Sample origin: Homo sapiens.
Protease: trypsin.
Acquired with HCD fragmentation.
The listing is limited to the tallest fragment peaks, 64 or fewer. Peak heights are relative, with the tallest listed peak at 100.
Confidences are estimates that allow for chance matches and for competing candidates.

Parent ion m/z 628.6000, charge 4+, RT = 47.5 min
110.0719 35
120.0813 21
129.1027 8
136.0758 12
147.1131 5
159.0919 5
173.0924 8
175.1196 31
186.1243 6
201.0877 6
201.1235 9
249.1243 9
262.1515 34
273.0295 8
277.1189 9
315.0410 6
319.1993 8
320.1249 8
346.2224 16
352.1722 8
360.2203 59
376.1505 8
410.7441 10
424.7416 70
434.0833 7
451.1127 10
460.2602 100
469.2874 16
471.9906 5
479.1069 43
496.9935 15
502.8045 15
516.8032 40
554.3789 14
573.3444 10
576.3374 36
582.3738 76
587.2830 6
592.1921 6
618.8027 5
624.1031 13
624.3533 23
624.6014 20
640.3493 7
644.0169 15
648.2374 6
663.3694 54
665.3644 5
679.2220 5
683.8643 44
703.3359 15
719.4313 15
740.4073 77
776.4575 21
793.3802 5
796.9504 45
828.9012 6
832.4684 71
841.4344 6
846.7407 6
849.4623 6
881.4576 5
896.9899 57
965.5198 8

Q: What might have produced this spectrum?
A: RLQALHEAILSIREAQQELHR
Conf.: 90%

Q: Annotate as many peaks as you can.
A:
| m/z | ion |
|---|---|
| 175.12 | y(1) |
| 881.46 | y(7) |
| 640.35 | y(10)²⁺ |
| 683.86 | y(11)²⁺ |
| 740.41 | y(12)²⁺ |
| 796.95 | y(13)²⁺ |
| 832.47 | y(14)²⁺ |
| 896.99 | y(15)²⁺ |
| 965.52 | y(16)²⁺ |
| 644.02 | y(16)³⁺ |
| 469.29 | b(4) |
| 582.37 | b(5) |
| 719.43 | b(6) |
| 360.22 | b(6)²⁺ |
| 424.74 | b(7)²⁺ |
| 460.26 | b(8)²⁺ |
| 516.80 | b(9)²⁺ |
| 573.34 | b(10)²⁺ |
| 554.38 | a(5) |
| 624.10 | prec-H2O⁴⁺ |
| 624.35 | prec-NH3⁴⁺ |
| 173.09 | internal EA-CO |
| 201.09 | internal EA |
| 201.12 | internal LS |
| 110.07 | imm. H |
| 624.60 | prec-NH3⁴⁺ M+1 |

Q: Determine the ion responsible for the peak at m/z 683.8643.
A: m/z 683.8643 is due to y(11)²⁺, that is, the last 11 residues (SIREAQQELHR), charge 2+.

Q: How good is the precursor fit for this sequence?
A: Since the calculated m/z is 628.6030, the error works out to -4.8 ppm.